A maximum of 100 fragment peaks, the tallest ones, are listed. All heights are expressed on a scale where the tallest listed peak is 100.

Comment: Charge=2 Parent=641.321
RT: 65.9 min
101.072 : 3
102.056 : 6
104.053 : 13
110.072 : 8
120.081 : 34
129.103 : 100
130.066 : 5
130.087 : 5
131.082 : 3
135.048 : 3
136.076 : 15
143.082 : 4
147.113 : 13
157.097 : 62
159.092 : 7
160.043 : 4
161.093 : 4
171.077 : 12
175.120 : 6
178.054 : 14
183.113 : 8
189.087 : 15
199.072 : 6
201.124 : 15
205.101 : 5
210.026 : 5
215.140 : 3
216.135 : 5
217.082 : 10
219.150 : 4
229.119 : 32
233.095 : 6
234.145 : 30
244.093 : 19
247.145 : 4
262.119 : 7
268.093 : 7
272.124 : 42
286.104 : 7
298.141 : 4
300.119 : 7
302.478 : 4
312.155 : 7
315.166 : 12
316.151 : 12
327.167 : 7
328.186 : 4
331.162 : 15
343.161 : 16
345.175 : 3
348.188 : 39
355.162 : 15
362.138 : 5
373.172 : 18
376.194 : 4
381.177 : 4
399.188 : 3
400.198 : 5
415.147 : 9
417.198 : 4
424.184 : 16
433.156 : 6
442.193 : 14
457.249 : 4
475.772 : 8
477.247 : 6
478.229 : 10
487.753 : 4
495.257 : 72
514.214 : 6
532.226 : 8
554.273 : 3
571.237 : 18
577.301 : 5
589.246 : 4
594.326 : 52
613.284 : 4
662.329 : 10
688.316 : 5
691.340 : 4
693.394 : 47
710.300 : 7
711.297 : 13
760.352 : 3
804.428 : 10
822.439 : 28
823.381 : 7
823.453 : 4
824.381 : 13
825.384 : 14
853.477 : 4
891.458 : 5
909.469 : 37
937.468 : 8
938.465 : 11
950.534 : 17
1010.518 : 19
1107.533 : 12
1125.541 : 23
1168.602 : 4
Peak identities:
a1	129.103
y4	495.257
b1	157.097
y5	594.326
y6	693.394
b2	272.124
y3	348.188
y8	909.469
immonium F	120.081
int. EV	229.119
y2	234.145
y7	822.439
y10	1125.541
y9	1010.518
b5-H2O	571.237
b3	373.172
b3-H2O	355.162
int. TS	189.087
int. EV-CO	201.124
y3-NH3	331.162
b4-H2O	442.193
y1	147.113
int. TS-H2O	171.077
y10-H2O	1107.533
int. SEV	316.151
int. DT	217.082
y4-NH3	478.229
y7-H2O	804.428
int. FN	262.119
int. DT-H2O	199.072
int. DTSE	433.156
y4-H2O	477.247
immonium E	102.056
y1-NH3	130.087
y8-H2O	891.458
y2-H2O	216.135
y5-NH3	577.301
b6	688.316
int. TS-CO	161.093
b5	589.246
int. TSEV	417.198
int. VF-CO	219.150
int. VF	247.145
int. EVV	328.186
int. SEV-H2O	298.141
a3	345.175
y10-H2O^2	554.273
Suggested sequence: (carb)-LDTSEVVFNSK (90%)
PTMs: carbamylation on the N-terminus
Chemical formula: C55H88N14O21
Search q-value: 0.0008
Source protein: Galectin-7 (LGALS7, P47929)
Position in protein: 55-65
Organism: Homo sapiens

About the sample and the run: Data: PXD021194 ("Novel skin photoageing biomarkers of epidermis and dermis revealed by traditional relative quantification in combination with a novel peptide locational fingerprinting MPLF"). Species: Homo sapiens. The sample: material: skin epidermis. Proteolysis: trypsin. Tandem mass spectra were obtained on Q Exactive by means of HCD fragmentation.